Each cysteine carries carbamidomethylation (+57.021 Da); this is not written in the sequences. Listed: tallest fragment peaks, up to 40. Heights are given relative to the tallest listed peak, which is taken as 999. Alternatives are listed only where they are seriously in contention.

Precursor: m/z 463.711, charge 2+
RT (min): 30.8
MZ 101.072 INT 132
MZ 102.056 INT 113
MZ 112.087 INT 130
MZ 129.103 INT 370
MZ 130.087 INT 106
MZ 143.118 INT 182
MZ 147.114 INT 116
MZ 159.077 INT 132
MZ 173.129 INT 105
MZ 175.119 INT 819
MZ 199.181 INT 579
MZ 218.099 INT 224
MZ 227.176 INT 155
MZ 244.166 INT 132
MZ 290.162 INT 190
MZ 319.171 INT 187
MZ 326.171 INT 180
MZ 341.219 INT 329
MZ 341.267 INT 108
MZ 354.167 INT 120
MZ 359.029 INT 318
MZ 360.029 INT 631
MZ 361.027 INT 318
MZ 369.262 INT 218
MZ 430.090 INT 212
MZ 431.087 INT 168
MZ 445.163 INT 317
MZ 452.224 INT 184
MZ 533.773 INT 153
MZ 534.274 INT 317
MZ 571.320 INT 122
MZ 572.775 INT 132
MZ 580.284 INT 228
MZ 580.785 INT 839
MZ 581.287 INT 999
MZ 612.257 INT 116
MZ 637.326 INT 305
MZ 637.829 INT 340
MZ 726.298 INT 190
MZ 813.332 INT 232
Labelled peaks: 112.087 -> R-NH3 immonium; 173.129 -> a2; 175.119 -> y1; 452.224 -> y4; 612.257 -> y5; 726.298 -> y6; 813.332 -> y7
Candidate sequences:
#1 LSNCGYGR - 0.99
PTMs: only the fixed ones
Monoisotopic mass: 925.4076 Da
Protein match: Protein PRRC2B (PRRC2B, Q5JSZ5)
Protein positions: 1209-1216
Taxon: Homo sapiens
Order not fixed by the main ion series: G5-G7

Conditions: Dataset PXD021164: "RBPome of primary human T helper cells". Sample: Homo sapiens. Experimental condition: material: CD4+ T helper cells (TH0 culture); treatment: UV crosslinking; extract: oligo-dT RNA interactome capture eluate, RNase treated. Protease used: trypsin. Instrument: Q Exactive HF; fragmentation: HCD.